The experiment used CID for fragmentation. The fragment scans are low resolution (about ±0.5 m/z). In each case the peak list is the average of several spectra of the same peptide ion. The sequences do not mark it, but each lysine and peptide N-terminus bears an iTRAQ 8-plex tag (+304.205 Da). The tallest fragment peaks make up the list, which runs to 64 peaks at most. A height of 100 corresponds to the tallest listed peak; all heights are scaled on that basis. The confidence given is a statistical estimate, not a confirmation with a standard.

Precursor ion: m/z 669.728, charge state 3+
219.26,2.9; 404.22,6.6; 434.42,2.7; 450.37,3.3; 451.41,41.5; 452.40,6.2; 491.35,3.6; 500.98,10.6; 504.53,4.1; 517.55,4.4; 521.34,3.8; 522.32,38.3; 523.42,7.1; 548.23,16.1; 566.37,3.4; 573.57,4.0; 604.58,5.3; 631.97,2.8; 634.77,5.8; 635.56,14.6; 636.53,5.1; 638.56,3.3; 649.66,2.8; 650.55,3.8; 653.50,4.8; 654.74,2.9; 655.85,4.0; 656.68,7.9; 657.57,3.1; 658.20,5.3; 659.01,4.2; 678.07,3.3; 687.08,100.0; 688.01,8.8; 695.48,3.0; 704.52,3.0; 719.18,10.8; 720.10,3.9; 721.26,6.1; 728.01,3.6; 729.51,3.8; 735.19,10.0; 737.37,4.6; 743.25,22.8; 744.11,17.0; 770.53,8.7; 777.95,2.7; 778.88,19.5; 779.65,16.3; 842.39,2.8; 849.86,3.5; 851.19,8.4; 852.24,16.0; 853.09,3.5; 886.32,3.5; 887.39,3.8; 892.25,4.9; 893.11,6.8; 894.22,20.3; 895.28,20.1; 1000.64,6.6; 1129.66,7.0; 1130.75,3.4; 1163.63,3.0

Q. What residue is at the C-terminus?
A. K, that is, lysine.

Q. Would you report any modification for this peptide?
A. No, none to report.

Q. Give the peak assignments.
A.
451.41	y1 +K
522.32	y2 +A
635.56	y3 +L
404.22	b1 +V
517.55	b2 +I
887.39	b5 +QQN
1000.64	b6 +I
500.98	b6²⁺
1129.66	b7 +E
687.08	b9²⁺ +NE
743.25	b10²⁺ +L
778.88	b11²⁺ +A
452.40	y1 M+1
523.42	y2 M+1
636.53	y3 M+1
1130.75	b7 M+1

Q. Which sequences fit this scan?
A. VIQQNIENELAK (0.99)

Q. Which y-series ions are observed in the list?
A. y1, y2 and y3.

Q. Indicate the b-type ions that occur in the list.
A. b1, b2, b5, b6, b7, b9, b10 and b11.

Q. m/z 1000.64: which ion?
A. Ion b6 is the peak at m/z 1000.64: the first 6 residues (VIQQNI), charge 1+.

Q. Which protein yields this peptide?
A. Chaperone protein ClpB3, chloroplastic (CLPB3, Q9LF37), residues 904 to 915.